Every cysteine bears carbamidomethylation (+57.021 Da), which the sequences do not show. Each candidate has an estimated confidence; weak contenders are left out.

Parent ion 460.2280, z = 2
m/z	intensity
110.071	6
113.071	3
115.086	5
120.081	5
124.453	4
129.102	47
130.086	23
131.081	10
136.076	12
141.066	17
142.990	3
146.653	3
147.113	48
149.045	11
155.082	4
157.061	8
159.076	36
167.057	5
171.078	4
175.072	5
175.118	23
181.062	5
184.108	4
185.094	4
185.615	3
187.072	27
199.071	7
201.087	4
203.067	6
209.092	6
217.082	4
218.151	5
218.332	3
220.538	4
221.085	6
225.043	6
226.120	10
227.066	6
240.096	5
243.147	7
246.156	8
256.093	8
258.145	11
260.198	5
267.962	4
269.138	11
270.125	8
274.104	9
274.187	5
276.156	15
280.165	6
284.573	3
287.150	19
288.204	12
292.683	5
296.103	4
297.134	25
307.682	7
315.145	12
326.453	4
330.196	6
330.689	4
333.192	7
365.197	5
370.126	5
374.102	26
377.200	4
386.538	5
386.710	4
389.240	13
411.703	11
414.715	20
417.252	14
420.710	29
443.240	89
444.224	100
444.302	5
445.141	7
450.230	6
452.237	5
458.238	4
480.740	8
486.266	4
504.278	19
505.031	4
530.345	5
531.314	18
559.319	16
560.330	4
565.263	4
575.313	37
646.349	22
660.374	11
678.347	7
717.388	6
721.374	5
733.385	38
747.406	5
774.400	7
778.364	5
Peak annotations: y1 (175.118) | y2 (288.204) | y3 (417.252) | y4 (504.278) | y5 (575.313) | y6 (646.349) | y7 (733.385) | b2 (187.072) | b3 (274.104) | y4-H2O (486.266) | b3-H2O (256.093) | a2 (159.076)
Likeliest peptide: GESAASEIR, 99%
Modified residues: none; Protein: Retinol dehydrogenase 12 (RDH12, Q96NR8); Species: Homo sapiens; Observed mass: 918.441 Da; Residues the ladder does not order: G1-E2

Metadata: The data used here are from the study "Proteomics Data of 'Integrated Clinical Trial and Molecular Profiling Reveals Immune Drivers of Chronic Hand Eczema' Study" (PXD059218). The sample was sourced from Homo sapiens. Recorded for this sample: material: skin. Proteolytic enzyme: trypsin. Spectra were acquired by HCD fragmentation; the instrument was Orbitrap Exploris 480.